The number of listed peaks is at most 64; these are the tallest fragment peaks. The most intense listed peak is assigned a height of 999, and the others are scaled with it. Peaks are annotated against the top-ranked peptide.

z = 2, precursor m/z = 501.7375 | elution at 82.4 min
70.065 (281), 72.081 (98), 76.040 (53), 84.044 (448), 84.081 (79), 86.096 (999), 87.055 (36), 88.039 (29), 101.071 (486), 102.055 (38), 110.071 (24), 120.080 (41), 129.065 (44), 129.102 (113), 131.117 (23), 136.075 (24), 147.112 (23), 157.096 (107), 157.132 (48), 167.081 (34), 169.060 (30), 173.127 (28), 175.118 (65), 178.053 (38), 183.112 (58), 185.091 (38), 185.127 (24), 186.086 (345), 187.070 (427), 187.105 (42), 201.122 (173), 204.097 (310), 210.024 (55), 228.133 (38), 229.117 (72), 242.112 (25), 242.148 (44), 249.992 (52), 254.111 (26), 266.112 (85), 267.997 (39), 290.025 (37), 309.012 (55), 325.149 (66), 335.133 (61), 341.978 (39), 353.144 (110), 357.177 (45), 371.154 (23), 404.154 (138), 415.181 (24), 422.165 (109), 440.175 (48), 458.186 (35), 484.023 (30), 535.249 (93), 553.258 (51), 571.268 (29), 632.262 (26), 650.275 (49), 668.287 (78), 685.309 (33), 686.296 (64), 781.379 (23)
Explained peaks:
76.040	y1 +G
204.097	y2 +Q
187.070	b2 +EG
371.154	b4 +PS
458.186	b5 +S
571.268	b6 +L
686.296	b7 +N[Deamidated]
186.086	y2-H2O
415.181	y4-NH3
169.060	b2-H2O
266.112	b3-H2O
353.144	b4-H2O
440.175	b5-H2O
553.258	b6-H2O
668.287	b7-H2O
102.055	a1
157.096	PS-CO internal
167.081	PS-H2O internal
173.127	SL-CO internal
183.112	SL-H2O internal
185.091	PS internal
201.122	SL internal
229.117	LN[Deamidated] internal
242.112	GPS internal
242.148	LQ internal
357.177	N[Deamidated]LQ internal
70.065	immonium P
84.044	immonium E-H2O
86.096	immonium L/I
101.071	immonium Q
Possible sequences:
#1 EGPSSLN[Deamidated]LQG (high, 90%)
Elemental formula: C41H67N11O18
Calculated mass: 1001.4666 Da
Precursor error: -6.1 ppm
Matched intensity: 73%
Backbone bonds with an ion: 7 of 9
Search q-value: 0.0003
Taxon: Mus musculus

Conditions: Species listed for the study: Homo sapiens and Mus musculus. The proteins underwent trypsin digestion. Measured on Q Exactive.